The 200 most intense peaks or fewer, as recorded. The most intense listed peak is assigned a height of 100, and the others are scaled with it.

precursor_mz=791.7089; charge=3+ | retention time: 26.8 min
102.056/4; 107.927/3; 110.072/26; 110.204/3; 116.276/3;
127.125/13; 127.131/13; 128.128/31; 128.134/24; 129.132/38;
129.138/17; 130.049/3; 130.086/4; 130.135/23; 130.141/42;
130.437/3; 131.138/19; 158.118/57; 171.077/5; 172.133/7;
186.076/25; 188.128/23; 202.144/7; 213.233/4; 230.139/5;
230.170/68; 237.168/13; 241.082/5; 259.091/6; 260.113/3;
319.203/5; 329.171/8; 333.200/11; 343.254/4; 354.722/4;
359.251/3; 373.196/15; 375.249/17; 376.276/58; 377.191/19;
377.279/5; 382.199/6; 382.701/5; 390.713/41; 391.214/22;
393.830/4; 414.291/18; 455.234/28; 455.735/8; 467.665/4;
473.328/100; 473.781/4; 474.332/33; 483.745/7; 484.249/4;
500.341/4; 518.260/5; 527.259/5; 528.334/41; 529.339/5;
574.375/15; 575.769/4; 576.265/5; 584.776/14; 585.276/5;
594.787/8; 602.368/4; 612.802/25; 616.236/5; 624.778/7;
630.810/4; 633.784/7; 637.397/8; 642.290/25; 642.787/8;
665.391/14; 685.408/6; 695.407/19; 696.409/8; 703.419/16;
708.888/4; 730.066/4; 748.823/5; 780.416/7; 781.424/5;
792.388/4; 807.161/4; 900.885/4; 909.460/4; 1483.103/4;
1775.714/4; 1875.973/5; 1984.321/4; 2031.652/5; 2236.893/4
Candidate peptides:
* [+229.1629]-LANHDEGSDDEEEETPK[+229.1629] (almost certain, 99%)
PTMs: a TMT 6/10/11-plex tag on the N-terminus and a TMT 6/10/11-plex tag on K17; Molecular formula: C92[13C]8H155N23[15N]2O41; Theoretical neutral mass: 2372.1021 Da; Backbone bonds with an ion: 14 of 16; Protein's organism: Mus musculus
Matched peaks: 102.056 [immonium E], 110.072 [immonium H], 127.125 [reporter ion], 127.131 [reporter ion], 128.128 [reporter ion], 128.134 [reporter ion], 129.132 [reporter ion], 129.138 [reporter ion], 130.135 [reporter ion], 130.141 [reporter ion], 131.138 [reporter ion], 230.170 [intact tag], 237.168 [y_2^2], 241.082 [EE-18 internal], 259.091 [EE internal], 333.200 [b_4^2], 343.254 [b_1], 359.251 [y_1-17], 376.276 [y_1], 377.279 [y_1 13C], 382.199 [b_5-17^2], 382.701 [b_5-17^2 13C], 390.713 [b_5^2], 391.214 [b_5^2 13C], 414.291 [b_2], 455.234 [b_6^2], 455.735 [b_6^2 13C], 473.328 [y_2], 474.332 [y_2 13C], 483.745 [b_7^2], 484.249 [b_7^2 13C], 500.341 [a_3], 518.260 [b_8-18^2], 527.259 [b_8^2], 528.334 [b_3], 529.339 [b_3 13C], 574.375 [y_3], 575.769 [b_9-18^2], 576.265 [b_9-17^2], 584.776 [b_9^2], 585.276 [b_9^2 13C], 637.397 [a_4], 642.290 [b_10^2], 642.787 [b_10^2 13C], 665.391 [b_4], 685.408 [y_4-18], 703.419 [y_4], 780.416 [b_5], 781.424 [b_5 13C], 909.460 [b_6]

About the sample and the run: The sample under study is from Mus musculus. Sample details: strain: C57BL/6 background; material: tibialis anterior muscle; health: mixed: healthy and Duchenne muscular dystrophy models; time: 16 weeks of age; multiplexed genotypes: wild type, mdx, mdx52 (3 mice each); fraction: IEF fraction 12. Enzyme used for proteolysis: trypsin. Which instrument and fragmentation? Q Exactive and HCD.